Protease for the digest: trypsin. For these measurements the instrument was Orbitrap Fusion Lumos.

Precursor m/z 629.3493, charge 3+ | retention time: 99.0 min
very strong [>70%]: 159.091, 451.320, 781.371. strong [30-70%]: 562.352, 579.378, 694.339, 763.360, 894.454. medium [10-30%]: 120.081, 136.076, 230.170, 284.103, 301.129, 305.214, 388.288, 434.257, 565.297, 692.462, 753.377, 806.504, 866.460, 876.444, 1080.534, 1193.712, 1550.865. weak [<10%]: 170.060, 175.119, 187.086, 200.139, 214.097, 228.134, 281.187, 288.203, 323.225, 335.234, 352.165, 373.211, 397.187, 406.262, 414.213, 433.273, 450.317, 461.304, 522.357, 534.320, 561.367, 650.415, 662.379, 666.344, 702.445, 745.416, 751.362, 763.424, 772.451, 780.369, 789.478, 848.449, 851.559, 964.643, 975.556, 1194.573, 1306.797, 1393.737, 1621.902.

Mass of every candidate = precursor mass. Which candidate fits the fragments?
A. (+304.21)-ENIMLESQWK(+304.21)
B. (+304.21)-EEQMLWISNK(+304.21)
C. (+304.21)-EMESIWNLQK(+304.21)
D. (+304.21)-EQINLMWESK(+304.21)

Option C, (+304.21)-EMESIWNLQK(+304.21). The b and y ion matches total 2 for A, 3 for B, 11 for C and 2 for D.

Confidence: very strong, 99%
Ion assignments:
m/z 781.371: b4
m/z 159.091: W immonium
m/z 451.320: y1
m/z 894.454: b5
m/z 763.360: b4-18
m/z 579.378: y2
m/z 694.339: b3
m/z 562.352: y2-17
m/z 876.444: b5-18
m/z 434.257: b1
m/z 866.460: a5
m/z 692.462: y3
m/z 565.297: b2
m/z 305.214: intact tag
m/z 1080.534: b6
m/z 806.504: y4
m/z 753.377: a4
m/z 301.129: WN internal
m/z 561.367: y2-18
m/z 200.139: NL-28 internal
m/z 1194.573: b7
m/z 789.478: y4-17
m/z 666.344: a3
m/z 414.213: IWN internal
m/z 975.556: y5-17
m/z 406.262: a1
m/z 228.134: NL internal
Looks chimeric with: (+304.21)-NK(+304.21)LNDLEDALQQAK(+304.21) (4+), giving y2 522.357, y3 650.415, b2 851.559, b3 964.643, b5 1193.712, b6 1306.797, b8 1550.865, b9 1621.902